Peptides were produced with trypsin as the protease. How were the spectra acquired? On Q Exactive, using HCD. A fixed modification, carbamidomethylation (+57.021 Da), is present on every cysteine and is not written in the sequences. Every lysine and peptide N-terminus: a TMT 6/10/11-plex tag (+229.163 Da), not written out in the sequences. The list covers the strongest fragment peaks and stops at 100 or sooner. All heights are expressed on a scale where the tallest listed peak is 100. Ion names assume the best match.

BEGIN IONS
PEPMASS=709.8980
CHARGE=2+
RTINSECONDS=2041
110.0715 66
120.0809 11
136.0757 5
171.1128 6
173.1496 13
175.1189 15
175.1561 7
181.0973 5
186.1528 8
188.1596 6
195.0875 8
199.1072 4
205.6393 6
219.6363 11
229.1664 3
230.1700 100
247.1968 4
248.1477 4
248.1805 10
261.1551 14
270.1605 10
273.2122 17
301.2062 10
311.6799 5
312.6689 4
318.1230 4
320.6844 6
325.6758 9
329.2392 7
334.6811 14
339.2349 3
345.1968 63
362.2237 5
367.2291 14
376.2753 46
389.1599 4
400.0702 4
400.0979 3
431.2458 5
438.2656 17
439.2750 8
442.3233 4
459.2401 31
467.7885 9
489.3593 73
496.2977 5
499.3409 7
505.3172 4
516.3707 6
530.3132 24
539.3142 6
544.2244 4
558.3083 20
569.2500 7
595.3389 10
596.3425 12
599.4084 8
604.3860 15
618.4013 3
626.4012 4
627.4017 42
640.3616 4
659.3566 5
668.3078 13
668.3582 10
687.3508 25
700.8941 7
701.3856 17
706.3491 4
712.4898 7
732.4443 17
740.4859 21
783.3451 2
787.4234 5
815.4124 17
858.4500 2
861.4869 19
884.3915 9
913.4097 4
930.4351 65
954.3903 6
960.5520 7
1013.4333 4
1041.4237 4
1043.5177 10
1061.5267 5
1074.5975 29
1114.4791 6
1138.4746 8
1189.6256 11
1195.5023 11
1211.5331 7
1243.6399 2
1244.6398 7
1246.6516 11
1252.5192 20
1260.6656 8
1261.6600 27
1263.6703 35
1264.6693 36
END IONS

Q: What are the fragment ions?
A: 376.28 [y1], 489.36 [y2], 604.39 [y3], 732.44 [y4], 861.49 [y5], 431.25 [y5 2+], 960.55 [y6], 1074.60 [y7], 345.20 [b1], 459.24 [b2], 558.31 [b3], 687.35 [b4], 815.41 [b5], 930.44 [b6], 1043.52 [b7], 913.41 [b6-NH3], 530.31 [a3], 659.36 [a4], 700.89 [p-H2O 2+], 701.39 [p-NH3 2+], 230.17 [cleaved tag]

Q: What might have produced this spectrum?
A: N[Deamidated]NVEQDLK
ID confidence: firm, 99%
Alternative assignments: none